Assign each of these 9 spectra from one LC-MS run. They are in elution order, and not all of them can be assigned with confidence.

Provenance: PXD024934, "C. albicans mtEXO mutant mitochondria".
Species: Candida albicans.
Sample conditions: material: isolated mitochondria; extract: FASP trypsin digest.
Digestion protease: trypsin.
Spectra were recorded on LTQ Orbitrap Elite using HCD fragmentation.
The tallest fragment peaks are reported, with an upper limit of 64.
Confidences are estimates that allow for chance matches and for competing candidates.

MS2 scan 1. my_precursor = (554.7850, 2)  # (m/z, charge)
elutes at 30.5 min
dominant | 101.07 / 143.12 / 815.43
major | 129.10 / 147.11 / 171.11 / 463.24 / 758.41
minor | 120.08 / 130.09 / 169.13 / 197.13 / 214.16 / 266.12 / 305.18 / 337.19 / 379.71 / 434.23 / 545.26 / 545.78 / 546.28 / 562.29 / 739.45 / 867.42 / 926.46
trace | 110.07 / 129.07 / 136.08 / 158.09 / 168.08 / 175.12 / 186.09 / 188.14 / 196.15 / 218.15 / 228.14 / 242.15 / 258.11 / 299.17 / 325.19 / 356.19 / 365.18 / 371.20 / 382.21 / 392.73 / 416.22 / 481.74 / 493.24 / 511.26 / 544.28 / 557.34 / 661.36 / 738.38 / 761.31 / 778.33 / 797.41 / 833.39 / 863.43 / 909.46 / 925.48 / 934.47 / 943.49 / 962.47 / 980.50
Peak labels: 101.07: a1, 129.10: y1-H2O, 147.11: y1, 546.28: p-NH3^2+, 130.09: y1-NH3, 545.78: p-H2O^2+, 867.42: y7, 214.16: a2, 218.15: y2, 778.33: b6, 980.50: y8, 738.38: y6, 934.47: a8, 242.15: b2, 761.31: b6-NH3, 962.47: b8, 371.20: b3
Sequence: QLEQEQLAK and a sodium ion in place of a proton (+21.982 Da), position not fixed by the fragments
Estimated probability: 75%

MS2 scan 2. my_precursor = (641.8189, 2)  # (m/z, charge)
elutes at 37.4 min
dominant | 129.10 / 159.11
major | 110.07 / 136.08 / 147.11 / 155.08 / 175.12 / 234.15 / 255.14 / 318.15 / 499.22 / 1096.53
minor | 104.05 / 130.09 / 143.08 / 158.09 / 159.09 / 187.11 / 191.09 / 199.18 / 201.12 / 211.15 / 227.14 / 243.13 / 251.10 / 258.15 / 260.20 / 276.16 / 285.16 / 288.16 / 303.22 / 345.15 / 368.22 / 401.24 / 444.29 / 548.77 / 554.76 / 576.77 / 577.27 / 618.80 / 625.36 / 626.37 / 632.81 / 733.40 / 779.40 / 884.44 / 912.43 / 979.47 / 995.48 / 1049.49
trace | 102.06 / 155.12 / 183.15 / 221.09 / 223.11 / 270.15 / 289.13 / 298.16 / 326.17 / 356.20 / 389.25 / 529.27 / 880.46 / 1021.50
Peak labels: no ion series assigned
Sequence: no confident match

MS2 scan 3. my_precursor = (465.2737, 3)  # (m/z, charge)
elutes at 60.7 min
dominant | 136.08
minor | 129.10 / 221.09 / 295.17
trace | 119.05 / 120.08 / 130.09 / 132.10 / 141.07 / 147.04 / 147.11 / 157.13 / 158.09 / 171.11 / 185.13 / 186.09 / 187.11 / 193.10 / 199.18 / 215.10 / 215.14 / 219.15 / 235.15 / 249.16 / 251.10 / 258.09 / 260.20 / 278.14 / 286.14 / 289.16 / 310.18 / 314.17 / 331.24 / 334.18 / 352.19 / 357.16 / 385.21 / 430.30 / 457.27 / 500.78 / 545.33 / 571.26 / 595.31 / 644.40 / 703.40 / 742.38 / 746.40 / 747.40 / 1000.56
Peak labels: 136.08: imm(Y), 129.10: y1-H2O, 171.11: int(VA), 147.11: y1, 235.15: a2, 130.09: y1-NH3, 286.14: int(DVA), 258.09: int(PC[+57.0215]), 215.10: int(VD), 545.33: y5, 260.20: y2, 157.13: int(AI-CO), 430.30: y4, 500.78: y9^2+, 331.24: y3, 357.16: int(PC[+57.0215]V), 644.40: y6, 1000.56: y9, 571.26: int(PC[+57.0215]VVD), 187.11: int(VD-CO), 314.17: int(VVD), 185.13: int(AI), 385.21: int(VDVA)
Sequence: YVKPC[+57.0215]VVDVAIK at M+3
Estimated probability: 90%
Protein's organism: Candida albicans
Residues whose order the peaks leave open: Y1-K3, P4-V6

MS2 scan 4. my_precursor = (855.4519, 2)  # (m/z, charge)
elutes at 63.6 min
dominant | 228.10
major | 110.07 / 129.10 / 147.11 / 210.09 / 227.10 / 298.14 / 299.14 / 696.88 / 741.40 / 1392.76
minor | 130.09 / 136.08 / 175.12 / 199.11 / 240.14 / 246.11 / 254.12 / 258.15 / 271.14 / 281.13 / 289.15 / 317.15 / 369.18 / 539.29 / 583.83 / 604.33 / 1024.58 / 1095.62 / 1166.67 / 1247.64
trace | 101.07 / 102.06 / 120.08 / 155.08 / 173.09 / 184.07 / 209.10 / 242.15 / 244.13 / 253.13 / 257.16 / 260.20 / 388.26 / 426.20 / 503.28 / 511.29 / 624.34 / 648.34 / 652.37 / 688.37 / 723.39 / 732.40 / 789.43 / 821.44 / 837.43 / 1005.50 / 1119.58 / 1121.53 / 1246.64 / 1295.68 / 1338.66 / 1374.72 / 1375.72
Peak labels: 228.10: b3-H2O, 1392.76: y13, 299.14: b4-H2O, 696.88: y13^2+, 129.10: y1-H2O, 741.40: y6, 298.14: int(APE), 227.10: int(PE), 110.07: imm(H), 147.11: y1, 1024.58: y9, 246.11: b3, 1095.62: y10, 1166.67: y11, 258.15: y2-NH3, 604.33: y5, 199.11: int(PE-CO), 369.18: int(APEA), 130.09: y1-NH3, 539.29: int(PEAAGL), 289.15: a4, 317.15: b4, 583.83: y11^2+, 723.39: y6-H2O, 1375.72: y13-NH3, 503.28: y4, 242.15: int(LQ), 101.07: imm(Q), 257.16: y2-H2O, 388.26: y3, 688.37: y13-NH3^2+, 732.40: y14^2+, 155.08: int(TA-H2O), 173.09: int(TA), 102.06: imm(E)
Sequence: GSTAPEAAGLIHTDLQK at M+1
Estimated probability: 99%
Protein's organism: Candida albicans
Residues whose order the peaks leave open: G1-T3, P5-E6, G9-I11, L15-Q16

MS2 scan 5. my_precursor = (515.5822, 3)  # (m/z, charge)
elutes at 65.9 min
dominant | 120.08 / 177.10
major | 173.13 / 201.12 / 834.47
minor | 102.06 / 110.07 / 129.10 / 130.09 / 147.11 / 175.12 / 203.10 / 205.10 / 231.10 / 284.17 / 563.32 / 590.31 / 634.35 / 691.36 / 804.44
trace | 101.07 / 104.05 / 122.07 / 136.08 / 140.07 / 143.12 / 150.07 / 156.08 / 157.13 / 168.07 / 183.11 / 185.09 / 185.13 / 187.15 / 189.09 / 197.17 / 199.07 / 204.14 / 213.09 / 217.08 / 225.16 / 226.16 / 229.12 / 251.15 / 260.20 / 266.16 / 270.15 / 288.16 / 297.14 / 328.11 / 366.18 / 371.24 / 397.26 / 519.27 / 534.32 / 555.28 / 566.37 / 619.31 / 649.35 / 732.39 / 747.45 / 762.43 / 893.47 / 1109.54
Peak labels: 120.08: imm(F), 177.10: a2, 201.12: int(LD-CO), 110.07: imm(H), 203.10: int(TE-CO), 147.11: y1, 129.10: y1-H2O, 231.10: int(TE), 284.17: y2, 205.10: b2, 130.09: y1-NH3, 102.06: imm(E), 217.08: int(ES), 649.35: y5, 104.05: imm(M), 266.16: y2-H2O, 229.12: int(LD), 762.43: y6, 189.09: int(ES-CO), 534.32: y4, 893.47: y7, 366.18: int(LDH), 251.15: int(HL), 1109.54: y9, 555.28: y9^2+, 213.09: int(TE-H2O), 397.26: y3, 199.07: int(ES-H2O)
Sequence: GFTESEMLDHLHK at M+1
Estimated probability: 99%
Protein's organism: Candida albicans
Residues whose order the peaks leave open: G1-F2, T3-E4, S5-E6

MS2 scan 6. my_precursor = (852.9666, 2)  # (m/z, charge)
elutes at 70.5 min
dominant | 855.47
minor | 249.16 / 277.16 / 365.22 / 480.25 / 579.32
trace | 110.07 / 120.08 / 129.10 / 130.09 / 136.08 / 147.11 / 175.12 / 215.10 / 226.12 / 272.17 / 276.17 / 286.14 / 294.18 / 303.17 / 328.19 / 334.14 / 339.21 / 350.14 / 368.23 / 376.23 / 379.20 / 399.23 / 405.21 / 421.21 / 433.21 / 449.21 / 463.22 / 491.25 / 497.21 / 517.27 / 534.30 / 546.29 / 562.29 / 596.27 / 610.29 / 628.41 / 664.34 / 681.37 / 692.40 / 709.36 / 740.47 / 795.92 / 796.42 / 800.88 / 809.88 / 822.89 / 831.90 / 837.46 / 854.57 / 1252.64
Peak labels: 491.25: y10^2+, 147.11: y1, 129.10: y1-H2O, 339.21: b3, 130.09: y1-NH3, 1252.64: y13, 796.42: y8, 795.92: y16^2+
Sequence: IPQIGTLNATTTTSASK at M+1
Estimated probability: 70%

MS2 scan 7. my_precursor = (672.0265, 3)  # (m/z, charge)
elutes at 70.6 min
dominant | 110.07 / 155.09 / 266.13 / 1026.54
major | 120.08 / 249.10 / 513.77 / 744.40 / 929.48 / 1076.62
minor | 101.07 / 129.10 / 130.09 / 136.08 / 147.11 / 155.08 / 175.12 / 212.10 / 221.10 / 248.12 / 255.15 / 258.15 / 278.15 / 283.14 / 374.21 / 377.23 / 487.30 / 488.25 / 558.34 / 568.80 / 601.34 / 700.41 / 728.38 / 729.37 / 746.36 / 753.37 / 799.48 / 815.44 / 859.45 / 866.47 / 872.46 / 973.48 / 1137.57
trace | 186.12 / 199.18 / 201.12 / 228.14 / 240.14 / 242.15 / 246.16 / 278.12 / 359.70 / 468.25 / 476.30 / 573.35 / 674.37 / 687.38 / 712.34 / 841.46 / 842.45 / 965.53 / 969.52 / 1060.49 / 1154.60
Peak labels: 1026.54: y11, 929.48: y10, 513.77: y11^2+, 744.40: y7, 120.08: imm(F), 283.14: int(QPG), 101.07: a1, 558.34: y5, 872.46: y9, 729.37: b6-NH3, 212.10: int(PGG), 175.12: y1, 568.80: y12-H2O^2+, 728.38: b6-H2O, 815.44: y8, 487.30: y4, 374.21: y3, 1137.57: y12-NH3, 240.14: b2-NH3, 841.46: b7-H2O, 842.45: b7-NH3, 969.52: b8-H2O, 687.38: y6, 246.16: y2, 1154.60: y12, 468.25: b4-NH3
Sequence: QKVENFIQPGGAGEALQAR at M+1
Estimated probability: 99%
Protein's organism: Candida albicans
Residues whose order the peaks leave open: Q1-I7

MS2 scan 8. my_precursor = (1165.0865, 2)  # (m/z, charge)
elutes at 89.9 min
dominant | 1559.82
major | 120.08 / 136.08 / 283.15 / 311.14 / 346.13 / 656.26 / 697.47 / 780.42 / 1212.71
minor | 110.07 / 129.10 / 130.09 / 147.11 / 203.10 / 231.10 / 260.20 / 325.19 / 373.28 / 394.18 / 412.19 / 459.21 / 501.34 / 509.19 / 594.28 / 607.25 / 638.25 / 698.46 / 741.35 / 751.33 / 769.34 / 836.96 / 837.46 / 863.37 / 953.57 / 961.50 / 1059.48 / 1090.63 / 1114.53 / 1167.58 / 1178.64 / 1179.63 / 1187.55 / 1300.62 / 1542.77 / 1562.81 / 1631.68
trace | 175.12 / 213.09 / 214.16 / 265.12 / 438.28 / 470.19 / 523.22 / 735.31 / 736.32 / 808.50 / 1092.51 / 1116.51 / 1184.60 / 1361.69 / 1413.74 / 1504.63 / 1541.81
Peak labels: 1559.82: y13, 346.13: int(TED), 311.14: b2, 697.47: y6, 283.15: a2, 120.08: imm(F), 136.08: imm(Y), 780.42: y13^2+, 656.26: b5, 147.11: y1, 325.19: int(QPV), 260.20: y2, 837.46: y14^2+ iso1, 412.19: b3, 1090.63: y9, 129.10: y1-H2O, 509.19: int(YTED), 501.34: y4, 836.96: y14^2+, 751.33: b6-H2O, 638.25: b5-H2O, 741.35: a6, 373.28: y3, 394.18: b3-H2O, 110.07: imm(H), 953.57: y8, 459.21: int(TEDI), 607.25: int(PDEQH), 130.09: y1-NH3, 769.34: b6, 231.10: int(TE), 1631.68: b13, 203.10: int(TE-CO), 808.50: y7-NH3, 213.09: int(PD), 735.31: int(PDEQHQ), 265.12: int(YT), 523.22: b4-H2O, 1541.81: y13-H2O, 470.19: int(PDEQ)
Sequence: FYTEDIPDEQHQQPVQLLK at M+1
Estimated probability: 99%
Protein's organism: Candida albicans
Residues whose order the peaks leave open: F1-Y2, E4-D5, P7-Q10, P14-V15

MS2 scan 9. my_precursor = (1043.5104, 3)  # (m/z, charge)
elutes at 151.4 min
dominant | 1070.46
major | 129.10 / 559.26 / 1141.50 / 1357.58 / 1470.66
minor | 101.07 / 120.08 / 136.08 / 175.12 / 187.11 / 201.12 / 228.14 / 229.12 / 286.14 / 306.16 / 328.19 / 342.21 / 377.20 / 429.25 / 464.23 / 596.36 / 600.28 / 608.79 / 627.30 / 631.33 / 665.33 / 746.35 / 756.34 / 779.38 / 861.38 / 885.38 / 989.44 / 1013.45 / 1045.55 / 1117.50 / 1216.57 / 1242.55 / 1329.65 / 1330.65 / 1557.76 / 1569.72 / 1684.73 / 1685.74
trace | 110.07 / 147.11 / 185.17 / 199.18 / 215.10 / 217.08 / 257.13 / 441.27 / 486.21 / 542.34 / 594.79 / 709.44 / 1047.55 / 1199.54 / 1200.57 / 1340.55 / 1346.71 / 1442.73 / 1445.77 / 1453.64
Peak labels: 1070.46: y9, 1357.58: y12, 1141.50: y10, 1470.66: y13, 559.26: b9^2+, 1216.57: b10, 885.38: y7, 1242.55: y11, 608.79: b10^2+, 342.21: int(LLD), 175.12: y1, 627.30: y5, 1117.50: b9, 464.23: y4, 756.34: y6, 101.07: imm(Q), 631.33: b5, 1013.45: y8, 229.12: int(ID), 136.08: imm(Y), 779.38: b13^2+, 1330.65: b11 iso1, 600.28: b10-NH3^2+, 201.12: int(ID-CO), 1329.65: b11, 746.35: b6, 328.19: int(LDV), 665.33: b11^2+, 187.11: int(DV-CO), 228.14: int(QV), 1569.72: y14, 377.20: y3, 861.38: b7, 306.16: y2, 1557.76: b13, 989.44: b8, 441.27: int(VLLD), 215.10: int(DV), 257.13: int(QQ), 1340.55: y12-NH3, 217.08: int(DT), 1199.54: b10-NH3, 1442.73: b12, 1453.64: y13-NH3
Sequence: KQC[+57.0215]TIDDQQVLLDVLDTAGQEEYSAMR at M+2
Estimated probability: 90%
Protein's organism: Candida albicans
Residues whose order the peaks leave open: K1-I5